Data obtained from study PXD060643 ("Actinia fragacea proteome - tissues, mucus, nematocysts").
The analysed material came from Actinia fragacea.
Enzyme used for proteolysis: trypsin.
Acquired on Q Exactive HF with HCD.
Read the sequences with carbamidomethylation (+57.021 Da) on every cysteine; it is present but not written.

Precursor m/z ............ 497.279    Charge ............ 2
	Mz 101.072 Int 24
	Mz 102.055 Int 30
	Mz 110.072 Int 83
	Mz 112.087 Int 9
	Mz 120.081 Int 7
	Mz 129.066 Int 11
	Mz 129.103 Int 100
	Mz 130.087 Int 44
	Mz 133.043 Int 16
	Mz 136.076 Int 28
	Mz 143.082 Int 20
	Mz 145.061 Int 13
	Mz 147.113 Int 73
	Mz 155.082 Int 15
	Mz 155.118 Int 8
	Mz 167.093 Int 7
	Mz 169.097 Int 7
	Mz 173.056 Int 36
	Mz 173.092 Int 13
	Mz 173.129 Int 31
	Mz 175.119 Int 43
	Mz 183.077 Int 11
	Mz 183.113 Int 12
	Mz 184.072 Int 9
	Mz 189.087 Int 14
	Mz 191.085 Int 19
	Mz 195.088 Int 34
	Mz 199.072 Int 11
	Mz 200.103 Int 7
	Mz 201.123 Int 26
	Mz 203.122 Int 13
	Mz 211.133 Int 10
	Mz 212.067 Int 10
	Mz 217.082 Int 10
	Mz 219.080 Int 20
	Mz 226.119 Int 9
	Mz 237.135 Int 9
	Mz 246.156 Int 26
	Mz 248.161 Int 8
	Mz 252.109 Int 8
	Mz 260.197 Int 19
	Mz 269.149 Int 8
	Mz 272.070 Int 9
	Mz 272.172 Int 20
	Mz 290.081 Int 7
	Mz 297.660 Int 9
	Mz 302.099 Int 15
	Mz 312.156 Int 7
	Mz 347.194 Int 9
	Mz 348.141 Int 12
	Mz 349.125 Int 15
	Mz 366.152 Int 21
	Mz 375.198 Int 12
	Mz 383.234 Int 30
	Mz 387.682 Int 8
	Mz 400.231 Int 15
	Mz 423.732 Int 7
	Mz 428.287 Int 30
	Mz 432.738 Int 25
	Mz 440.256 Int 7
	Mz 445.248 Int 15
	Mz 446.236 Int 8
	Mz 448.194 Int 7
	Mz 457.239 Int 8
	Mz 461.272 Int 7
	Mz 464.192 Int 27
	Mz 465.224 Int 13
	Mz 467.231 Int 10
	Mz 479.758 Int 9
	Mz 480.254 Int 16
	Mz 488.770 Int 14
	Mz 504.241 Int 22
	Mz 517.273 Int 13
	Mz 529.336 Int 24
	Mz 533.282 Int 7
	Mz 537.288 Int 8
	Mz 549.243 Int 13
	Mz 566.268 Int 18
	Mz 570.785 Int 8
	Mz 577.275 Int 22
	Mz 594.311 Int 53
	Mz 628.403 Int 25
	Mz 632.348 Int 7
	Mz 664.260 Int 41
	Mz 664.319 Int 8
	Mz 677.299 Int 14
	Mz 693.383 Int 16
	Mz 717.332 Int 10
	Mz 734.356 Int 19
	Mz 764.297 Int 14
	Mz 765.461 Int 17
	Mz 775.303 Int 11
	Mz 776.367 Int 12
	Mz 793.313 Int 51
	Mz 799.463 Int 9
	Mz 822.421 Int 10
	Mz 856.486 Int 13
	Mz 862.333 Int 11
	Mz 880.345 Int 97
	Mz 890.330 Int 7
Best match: NNHVTPALK 0.99
Mods: none; Chemical formula: C43H72N14O13; Theoretical neutral mass: 992.5403 Da; Intensity explained: 31%; Backbone bonds with an ion: 7 of 8; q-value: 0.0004; Protein: Uncharacterized protein LOC116302924 (LOC116302924, A0A6P8IMF7); Protein positions: 40-48; Neutral mass: 992.543 Da; Order not shown by the fragments: P6-A7
Fragment matches:
Imm-H: 110.072
y1-H2O: 129.103
y1-NH3: 130.087
y1: 147.113
b2-NH3: 212.067
y2: 260.197
b3-H2O: 348.141
b3-NH3: 349.125
b3: 366.152
y7++: 383.234
y4: 428.287
y8++: 440.256
b4-NH3: 448.194
b4: 465.224
y5: 529.336
b5-NH3: 549.243
b5: 566.268
y6: 628.403
b7-NH3: 717.332
b7: 734.356
y7: 765.461